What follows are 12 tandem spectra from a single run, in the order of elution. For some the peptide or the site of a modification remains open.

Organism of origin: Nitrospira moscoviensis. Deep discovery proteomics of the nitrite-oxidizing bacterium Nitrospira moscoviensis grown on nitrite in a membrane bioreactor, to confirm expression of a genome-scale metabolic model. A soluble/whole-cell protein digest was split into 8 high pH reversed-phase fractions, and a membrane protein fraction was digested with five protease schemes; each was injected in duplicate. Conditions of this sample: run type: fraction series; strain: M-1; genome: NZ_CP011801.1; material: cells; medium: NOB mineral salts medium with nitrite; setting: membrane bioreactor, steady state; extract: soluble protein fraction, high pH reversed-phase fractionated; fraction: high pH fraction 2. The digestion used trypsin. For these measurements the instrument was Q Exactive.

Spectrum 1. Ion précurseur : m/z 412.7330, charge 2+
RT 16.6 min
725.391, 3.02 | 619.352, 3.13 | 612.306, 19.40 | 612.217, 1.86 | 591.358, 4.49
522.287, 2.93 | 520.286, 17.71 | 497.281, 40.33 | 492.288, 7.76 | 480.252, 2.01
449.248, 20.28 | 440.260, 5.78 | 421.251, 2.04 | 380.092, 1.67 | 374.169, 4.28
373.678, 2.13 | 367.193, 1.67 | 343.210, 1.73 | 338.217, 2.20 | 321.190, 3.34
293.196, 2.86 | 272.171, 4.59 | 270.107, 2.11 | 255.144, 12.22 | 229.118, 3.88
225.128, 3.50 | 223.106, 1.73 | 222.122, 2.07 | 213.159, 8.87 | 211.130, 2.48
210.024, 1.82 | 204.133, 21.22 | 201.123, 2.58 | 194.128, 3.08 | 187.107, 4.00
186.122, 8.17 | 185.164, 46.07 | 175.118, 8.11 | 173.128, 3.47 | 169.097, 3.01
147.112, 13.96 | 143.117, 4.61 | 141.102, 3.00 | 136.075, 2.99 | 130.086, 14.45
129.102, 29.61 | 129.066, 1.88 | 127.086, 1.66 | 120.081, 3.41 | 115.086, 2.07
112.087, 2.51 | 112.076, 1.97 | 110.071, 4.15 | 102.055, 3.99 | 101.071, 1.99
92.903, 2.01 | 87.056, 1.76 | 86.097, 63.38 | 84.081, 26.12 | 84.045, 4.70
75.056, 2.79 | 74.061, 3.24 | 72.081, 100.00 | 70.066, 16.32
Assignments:
175.118: y1+ +R
272.171: y2+ +P
343.210: y3+ +A
440.260: y4+ +P
497.281: y5+ +G
612.306: y6+ +D
725.391: y7+ +L
213.159: b2+ +VL
255.144: y2-NH3+
480.252: y5-NH3+
367.193: b4-H2O+
185.164: a2+
141.102: int. PA-CO
169.097: int. PA
201.123: int. LD-CO
229.118: int. LD
270.107: int. DGP
70.066: imm. P
72.081: imm. V
86.097: imm. L/I
112.087: imm. R-NH3
Top candidate: VLDGPAPR
Estimated confidence: confident
Alternative assignments: none

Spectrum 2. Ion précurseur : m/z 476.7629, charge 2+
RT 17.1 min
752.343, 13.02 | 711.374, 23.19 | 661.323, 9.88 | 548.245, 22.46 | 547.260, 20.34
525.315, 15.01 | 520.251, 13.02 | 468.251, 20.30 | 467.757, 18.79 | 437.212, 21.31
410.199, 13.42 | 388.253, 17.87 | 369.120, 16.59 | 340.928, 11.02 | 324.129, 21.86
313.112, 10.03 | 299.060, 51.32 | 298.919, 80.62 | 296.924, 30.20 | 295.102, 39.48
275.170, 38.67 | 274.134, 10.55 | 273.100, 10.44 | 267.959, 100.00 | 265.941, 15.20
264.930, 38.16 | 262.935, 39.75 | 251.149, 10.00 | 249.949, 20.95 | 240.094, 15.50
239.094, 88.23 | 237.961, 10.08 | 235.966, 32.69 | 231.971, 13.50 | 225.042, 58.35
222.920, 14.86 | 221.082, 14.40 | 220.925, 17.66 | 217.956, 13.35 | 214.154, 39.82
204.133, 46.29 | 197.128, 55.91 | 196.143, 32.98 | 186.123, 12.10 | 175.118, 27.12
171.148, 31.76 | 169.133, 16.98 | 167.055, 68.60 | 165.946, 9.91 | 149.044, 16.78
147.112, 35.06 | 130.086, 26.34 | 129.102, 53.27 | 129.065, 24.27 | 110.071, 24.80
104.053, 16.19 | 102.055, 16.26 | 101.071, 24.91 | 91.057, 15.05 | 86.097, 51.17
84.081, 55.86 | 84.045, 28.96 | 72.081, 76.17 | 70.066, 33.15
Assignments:
147.112: y1+ +K
204.133: y2+ +G
275.170: y3+ +A
388.253: y4+ +L
525.315: y5+ +H
711.374: y7+ +AD
129.102: y1-H2O+
130.086: y1-NH3+
186.123: y2-H2O+
410.199: b4-H2O+
547.260: b5-H2O+
548.245: b5-NH3+
274.134: b5-H2O++
661.323: b6-NH3+
101.071: a1+
214.154: a2+
467.757: prec-H2O++
468.251: prec-NH3++
324.129: int. ADH
437.212: int. IADH
84.045: imm. Q-NH3
84.081: imm. K-NH3
86.097: imm. L/I
110.071: imm. H
Top candidate: QIADHLAGK
Estimated confidence: confident
Alternative assignments: none

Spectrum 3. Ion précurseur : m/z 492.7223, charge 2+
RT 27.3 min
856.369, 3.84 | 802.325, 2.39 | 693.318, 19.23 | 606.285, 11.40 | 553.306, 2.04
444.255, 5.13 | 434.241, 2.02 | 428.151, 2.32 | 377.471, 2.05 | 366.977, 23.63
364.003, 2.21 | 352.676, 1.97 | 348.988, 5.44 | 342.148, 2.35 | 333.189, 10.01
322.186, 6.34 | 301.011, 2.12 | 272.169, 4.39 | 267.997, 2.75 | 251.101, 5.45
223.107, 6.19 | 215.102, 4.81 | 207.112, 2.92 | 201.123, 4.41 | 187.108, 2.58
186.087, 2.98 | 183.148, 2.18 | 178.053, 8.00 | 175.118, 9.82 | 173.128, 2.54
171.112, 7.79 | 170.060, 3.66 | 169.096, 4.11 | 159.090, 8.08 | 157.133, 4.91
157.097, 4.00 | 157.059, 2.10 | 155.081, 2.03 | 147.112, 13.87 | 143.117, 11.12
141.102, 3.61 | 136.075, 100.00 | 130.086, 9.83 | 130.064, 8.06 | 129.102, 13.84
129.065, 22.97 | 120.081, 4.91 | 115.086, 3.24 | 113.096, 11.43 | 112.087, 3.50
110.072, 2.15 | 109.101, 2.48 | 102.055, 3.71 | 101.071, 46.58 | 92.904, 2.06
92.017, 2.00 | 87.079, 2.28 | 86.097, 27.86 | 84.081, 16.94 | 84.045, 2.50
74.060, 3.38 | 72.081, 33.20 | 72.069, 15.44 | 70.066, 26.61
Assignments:
147.112: y1+ +K
333.189: y2+ +W
434.241: y3+ +T
606.285: y5+ +N(+0.98)G
693.318: y6+ +S
856.369: y7+ +Y
129.065: b2+ +GA
129.102: y1-H2O+
130.086: y1-NH3+
101.071: a2+
223.107: int. YS-CO
251.101: int. YS
74.060: imm. T
84.081: imm. K-NH3
136.075: imm. Y
159.090: imm. W
Top candidate: GAYSN(+0.98)GTWK
Estimated confidence: probable
Alternative assignments: none

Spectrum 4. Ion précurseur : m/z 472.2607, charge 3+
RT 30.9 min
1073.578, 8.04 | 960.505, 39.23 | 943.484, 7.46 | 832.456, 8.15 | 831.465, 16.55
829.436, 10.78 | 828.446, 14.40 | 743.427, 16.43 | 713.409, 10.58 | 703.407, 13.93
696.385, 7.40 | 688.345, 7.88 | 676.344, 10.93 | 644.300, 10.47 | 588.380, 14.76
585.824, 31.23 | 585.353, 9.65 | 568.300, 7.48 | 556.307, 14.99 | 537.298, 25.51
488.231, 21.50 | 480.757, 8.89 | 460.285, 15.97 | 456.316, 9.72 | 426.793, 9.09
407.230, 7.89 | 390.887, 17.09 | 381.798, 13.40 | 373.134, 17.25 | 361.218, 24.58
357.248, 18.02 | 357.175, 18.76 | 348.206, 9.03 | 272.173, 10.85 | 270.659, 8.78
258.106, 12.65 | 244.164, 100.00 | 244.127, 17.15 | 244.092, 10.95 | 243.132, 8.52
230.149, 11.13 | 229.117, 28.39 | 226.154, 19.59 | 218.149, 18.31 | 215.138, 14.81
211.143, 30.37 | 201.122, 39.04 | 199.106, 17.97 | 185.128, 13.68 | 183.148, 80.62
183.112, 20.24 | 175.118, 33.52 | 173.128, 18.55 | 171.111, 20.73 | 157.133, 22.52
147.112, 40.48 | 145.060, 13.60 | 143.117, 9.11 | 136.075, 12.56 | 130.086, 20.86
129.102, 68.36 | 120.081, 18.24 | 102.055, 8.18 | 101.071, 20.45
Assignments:
175.118: y1+ +R
361.218: y3+ +SV
460.285: y4+ +V
588.380: y5+ +K
703.407: y6+ +D
831.465: y7+ +Q
960.505: y8+ +E
480.757: y8++
537.298: y9++ +I
585.824: y10++ +P
390.887: y10+++
145.060: b2+ +SG
244.127: b3+ +V
407.230: y7-H2O++
943.484: y8-NH3+
373.134: int. EQD
101.071: imm. Q
102.055: imm. E
Top candidate: SGVPIEQDKVSVR as its M+1 isotope
Estimated confidence: confident
Alternative assignments: none

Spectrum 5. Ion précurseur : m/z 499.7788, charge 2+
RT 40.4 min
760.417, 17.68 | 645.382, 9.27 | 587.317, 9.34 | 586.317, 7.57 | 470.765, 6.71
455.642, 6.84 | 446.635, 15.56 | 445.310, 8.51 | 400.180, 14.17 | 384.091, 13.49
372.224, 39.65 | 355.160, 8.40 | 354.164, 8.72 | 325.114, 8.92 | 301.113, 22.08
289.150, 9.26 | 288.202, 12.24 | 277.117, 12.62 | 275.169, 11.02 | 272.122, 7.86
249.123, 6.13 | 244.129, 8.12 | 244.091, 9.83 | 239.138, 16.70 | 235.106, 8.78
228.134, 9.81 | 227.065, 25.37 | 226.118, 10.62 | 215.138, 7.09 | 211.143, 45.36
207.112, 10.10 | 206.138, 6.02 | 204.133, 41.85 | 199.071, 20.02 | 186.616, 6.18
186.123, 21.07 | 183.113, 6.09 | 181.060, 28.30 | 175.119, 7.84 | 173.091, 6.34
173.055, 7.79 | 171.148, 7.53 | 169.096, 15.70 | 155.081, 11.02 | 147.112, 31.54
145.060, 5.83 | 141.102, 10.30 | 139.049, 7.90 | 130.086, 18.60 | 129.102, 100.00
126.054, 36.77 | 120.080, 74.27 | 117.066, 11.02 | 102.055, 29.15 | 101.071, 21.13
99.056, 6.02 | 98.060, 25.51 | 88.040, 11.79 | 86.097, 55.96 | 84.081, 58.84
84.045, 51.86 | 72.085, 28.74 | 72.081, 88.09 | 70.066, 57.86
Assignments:
147.112: y1+ +K
445.310: y4+ +LGK
645.382: y6+ +AE
760.417: y7+ +D
126.054: b1+ +(+27.99)-P
239.138: b2+ +L
354.164: b3+ +D
129.102: y1-H2O+
130.086: y1-NH3+
98.060: a1+
211.143: a2+
70.066: imm. P
84.045: imm. E-H2O
84.081: imm. K-NH3
86.097: imm. L/I
88.040: imm. D
102.055: imm. E
Top candidate: (+27.99)-PLDAELGKK
Estimated confidence: possible
Alternative assignments: none

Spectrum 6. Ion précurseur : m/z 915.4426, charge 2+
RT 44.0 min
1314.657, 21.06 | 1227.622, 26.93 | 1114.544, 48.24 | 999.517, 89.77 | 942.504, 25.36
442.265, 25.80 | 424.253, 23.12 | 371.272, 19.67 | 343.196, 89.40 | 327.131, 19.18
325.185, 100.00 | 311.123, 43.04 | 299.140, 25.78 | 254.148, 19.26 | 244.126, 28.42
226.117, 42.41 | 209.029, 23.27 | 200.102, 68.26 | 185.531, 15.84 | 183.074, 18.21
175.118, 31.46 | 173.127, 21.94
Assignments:
175.118: y1+ +R
999.517: y10+
1114.544: y11+ +D
1227.622: y12+ +L
1314.657: y13+ +S
200.102: b2+ +AQ
183.074: b2-NH3+
Top candidate: AQANESLDGPSAVQVADR as its M+2 isotope
Estimated confidence: probable
Alternative assignments: none

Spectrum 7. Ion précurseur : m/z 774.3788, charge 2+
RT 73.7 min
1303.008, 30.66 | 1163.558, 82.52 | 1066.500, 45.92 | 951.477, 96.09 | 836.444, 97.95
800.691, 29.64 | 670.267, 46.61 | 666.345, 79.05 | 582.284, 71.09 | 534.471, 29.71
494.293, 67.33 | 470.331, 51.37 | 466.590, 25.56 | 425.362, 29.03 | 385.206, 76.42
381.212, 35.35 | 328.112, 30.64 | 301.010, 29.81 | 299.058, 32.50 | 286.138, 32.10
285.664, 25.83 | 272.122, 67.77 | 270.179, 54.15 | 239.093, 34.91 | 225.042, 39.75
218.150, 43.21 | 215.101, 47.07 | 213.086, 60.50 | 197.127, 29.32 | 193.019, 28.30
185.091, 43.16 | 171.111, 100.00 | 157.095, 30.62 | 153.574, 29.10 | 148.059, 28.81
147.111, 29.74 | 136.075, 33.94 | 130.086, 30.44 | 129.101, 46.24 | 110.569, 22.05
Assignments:
147.111: y1+ +K
218.150: y2+ +A
381.212: y3+ +Y
494.293: y4+ +L
666.345: y6+ +GD
836.444: y8+ +GI
951.477: y9+ +N(+0.98)
1066.500: y10+ +D
1163.558: y11+ +P
582.284: y11++
171.111: b2+ +LG
270.179: b3+ +V
385.206: b4+ +D
129.101: y1-H2O+
130.086: y1-NH3+
157.095: int. GV
185.091: int. DP-CO
213.086: int. DP
215.101: int. VD
272.122: int. GVD
286.138: int. N(+0.98)GI
328.112: int. DPD
136.075: imm. Y
Top candidate: LGVDPDN(+0.98)GIGDLYAK
Estimated confidence: confident
Alternative assignments: none

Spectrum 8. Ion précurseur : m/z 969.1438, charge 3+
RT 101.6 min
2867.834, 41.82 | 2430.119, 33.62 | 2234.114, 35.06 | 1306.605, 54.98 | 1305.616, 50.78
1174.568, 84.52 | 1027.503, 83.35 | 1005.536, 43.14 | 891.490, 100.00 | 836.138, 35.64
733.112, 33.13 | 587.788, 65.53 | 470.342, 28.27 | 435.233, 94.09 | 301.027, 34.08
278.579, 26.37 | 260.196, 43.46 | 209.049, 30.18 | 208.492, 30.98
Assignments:
260.196: y2+ +LK
891.490: y8+
1005.536: y9+ +N
1027.503: b10+
1174.568: b11+ +F
587.788: b11++
1305.616: b12+ +M
Top candidate: KGQVVEAADEFMLVMSYNPGYQSVLK as its M+2 isotope
Estimated confidence: possible
Alternative assignments: none

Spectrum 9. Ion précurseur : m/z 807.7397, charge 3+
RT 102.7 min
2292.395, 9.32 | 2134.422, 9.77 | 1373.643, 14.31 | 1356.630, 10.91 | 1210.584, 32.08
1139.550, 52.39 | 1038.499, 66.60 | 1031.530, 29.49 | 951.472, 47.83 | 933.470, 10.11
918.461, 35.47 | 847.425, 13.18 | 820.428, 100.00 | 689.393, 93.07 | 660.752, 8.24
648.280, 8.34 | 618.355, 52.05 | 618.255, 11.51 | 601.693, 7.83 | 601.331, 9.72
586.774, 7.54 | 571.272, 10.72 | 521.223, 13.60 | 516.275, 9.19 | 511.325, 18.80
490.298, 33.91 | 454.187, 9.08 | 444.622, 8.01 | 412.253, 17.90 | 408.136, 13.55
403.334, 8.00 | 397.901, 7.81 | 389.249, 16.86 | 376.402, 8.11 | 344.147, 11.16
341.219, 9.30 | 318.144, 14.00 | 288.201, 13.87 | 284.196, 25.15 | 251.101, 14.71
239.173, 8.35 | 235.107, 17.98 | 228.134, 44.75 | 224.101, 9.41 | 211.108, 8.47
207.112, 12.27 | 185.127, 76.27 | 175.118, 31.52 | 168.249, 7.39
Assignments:
175.118: y1+ +R
288.201: y2+ +L
389.249: y3+ +T
490.298: y4+ +T
618.355: y5+ +Q
689.393: y6+ +A
820.428: y7+ +M
185.127: b2+ +AI
284.196: b3+ +V
412.253: b4+ +Q
511.325: b5+ +V
918.461: b8+ +EDY
1031.530: b9+ +L
601.331: y5-NH3+
1210.584: prec++
207.112: int. YA-CO
228.134: int. VQ
235.107: int. YA
341.219: int. IVQ
408.136: int. EDY
521.223: int. EDYL
Top candidate: AIVQVEDYLYATSM(+15.99)MAQTTLR as its M+1 isotope
Estimated confidence: probable
Alternative assignments: none

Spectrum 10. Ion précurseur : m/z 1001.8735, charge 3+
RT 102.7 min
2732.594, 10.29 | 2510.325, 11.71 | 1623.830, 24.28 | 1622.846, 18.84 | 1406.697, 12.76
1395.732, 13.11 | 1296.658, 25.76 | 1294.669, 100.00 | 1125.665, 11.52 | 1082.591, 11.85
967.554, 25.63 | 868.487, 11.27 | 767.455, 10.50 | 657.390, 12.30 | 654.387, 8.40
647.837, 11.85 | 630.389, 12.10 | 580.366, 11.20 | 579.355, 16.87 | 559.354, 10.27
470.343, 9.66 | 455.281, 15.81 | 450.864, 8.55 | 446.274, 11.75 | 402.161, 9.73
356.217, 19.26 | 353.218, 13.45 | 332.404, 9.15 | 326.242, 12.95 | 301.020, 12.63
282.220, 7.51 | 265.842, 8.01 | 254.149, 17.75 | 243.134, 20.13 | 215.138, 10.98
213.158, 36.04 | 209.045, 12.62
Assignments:
446.274: y4+
559.354: y5+ +L
630.389: y6+ +A
767.455: y7+ +H
868.487: y8+ +T
967.554: y9+ +V
1082.591: y10+ +D
1294.669: y12+ +PD
647.837: y12++
1622.846: y15+ +SLQ
1395.732: y26++
213.158: b2+ +VL
326.242: b3+ +L
455.281: b4+ +E
215.138: int. LT
243.134: int. LE
356.217: int. LLE
402.161: int. TNEG
Top candidate: VLLELANLTNEGISLQPDDVTHALSALR as its M+1 isotope
Estimated confidence: probable
Alternative assignments: none

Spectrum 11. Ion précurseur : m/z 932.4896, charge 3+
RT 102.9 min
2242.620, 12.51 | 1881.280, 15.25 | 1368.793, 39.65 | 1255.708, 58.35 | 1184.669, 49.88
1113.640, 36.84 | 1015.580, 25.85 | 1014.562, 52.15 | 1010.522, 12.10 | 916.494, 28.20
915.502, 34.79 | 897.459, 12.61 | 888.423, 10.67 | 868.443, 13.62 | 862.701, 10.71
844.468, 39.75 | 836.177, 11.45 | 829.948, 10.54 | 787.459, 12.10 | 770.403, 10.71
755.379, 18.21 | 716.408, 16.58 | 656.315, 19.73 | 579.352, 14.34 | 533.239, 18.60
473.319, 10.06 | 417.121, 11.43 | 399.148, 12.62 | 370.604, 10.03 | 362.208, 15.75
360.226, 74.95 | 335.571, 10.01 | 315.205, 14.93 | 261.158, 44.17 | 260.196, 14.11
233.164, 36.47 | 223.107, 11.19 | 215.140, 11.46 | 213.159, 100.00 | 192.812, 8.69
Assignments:
260.196: y2+ +LK
579.352: y5+ +GYV
716.408: y6+ +H
787.459: y7+ +A
844.468: y8+ +G
915.502: y9+ +A
1014.562: y10+ +V
1113.640: y11+ +V
1184.669: y12+ +A
1255.708: y13+ +A
1368.793: y14+ +L
213.159: b2+ +VI
360.226: b3+ +F
473.319: b4+ +L
1010.522: b9+
215.140: int. LT
233.164: int. IF-CO
261.158: int. IF
362.208: int. FLT
417.121: int. ADDD
Top candidate: VIFLTSYADDDSVLAAVVAGAHGYVLK as its M+1 isotope
Estimated confidence: confident
Alternative assignments: none

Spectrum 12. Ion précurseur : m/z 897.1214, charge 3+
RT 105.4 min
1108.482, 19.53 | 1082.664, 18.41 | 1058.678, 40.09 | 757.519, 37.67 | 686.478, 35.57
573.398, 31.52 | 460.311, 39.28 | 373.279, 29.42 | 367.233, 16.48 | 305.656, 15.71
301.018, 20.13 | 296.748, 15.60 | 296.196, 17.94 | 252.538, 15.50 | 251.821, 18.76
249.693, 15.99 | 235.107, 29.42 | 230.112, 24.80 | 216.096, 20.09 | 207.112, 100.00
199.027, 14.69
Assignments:
373.279: y3+ +LIK
460.311: y4+ +S
573.398: y5+ +L
686.478: y6+ +I
757.519: y7+ +A
1058.678: y10+ +STL
235.107: b2+ +SF
207.112: a2+
216.096: int. TN
230.112: int. QT
Top candidate: SFEDSWGTFQTNTQSTLAILSLIK as its M+2 isotope
Estimated confidence: probable
Alternative assignments: none